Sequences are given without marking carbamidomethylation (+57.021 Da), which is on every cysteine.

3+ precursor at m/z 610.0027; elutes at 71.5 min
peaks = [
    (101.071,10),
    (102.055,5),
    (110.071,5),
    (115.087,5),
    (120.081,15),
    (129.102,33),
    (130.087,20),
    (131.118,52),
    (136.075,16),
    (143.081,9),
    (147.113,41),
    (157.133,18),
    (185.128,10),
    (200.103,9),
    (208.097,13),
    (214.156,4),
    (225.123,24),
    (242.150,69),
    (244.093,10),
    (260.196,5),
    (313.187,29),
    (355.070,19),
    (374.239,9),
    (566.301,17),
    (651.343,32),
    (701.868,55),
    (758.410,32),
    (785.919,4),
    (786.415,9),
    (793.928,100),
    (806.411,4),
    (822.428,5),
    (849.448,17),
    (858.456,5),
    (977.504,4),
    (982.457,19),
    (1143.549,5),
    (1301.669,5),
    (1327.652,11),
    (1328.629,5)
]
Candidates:
1. LQALTGNEGRVSVENIK, very likely, 90%
Modified residues: none
Elemental formula: C77H134N24O27
Theoretical neutral mass: 1826.9850 Da
Precursor mass error: +0.7 ppm
From protein: Anamorsin (CIAPIN1, Q6FI81)
Protein's organism: Homo sapiens
Observed mass: 1826.986 Da
Order not shown by the fragments: L1-Q2, G6-E14
Peak labels:
| m/z | ion |
|---|---|
| 101.071 | Q immonium |
| 102.055 | E immonium |
| 129.102 | y1-H2O+ |
| 130.087 | y1-NH3+ |
| 147.113 | y1+ |
| 157.133 | int(AL-CO) |
| 185.128 | int(AL) |
| 200.103 | int(QA) |
| 214.156 | a2+ |
| 225.123 | b2-NH3+ |
| 242.150 | b2+ |
| 244.093 | int(NE) |
| 260.196 | y2+ |
| 313.187 | b3+ |
| 374.239 | y3+ |
| 651.343 | y12++ |
| 701.868 | y13++ |
| 758.410 | y14++ |
| 793.928 | y15++ |
| 849.448 | y16-NH3++ |
| 1301.669 | y12+ |

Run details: The sample material stems from Homo sapiens. Sample details: method: Q Exactive, LC-MS/MS. Cleaved with trypsin. Precursor fragmentation: HCD.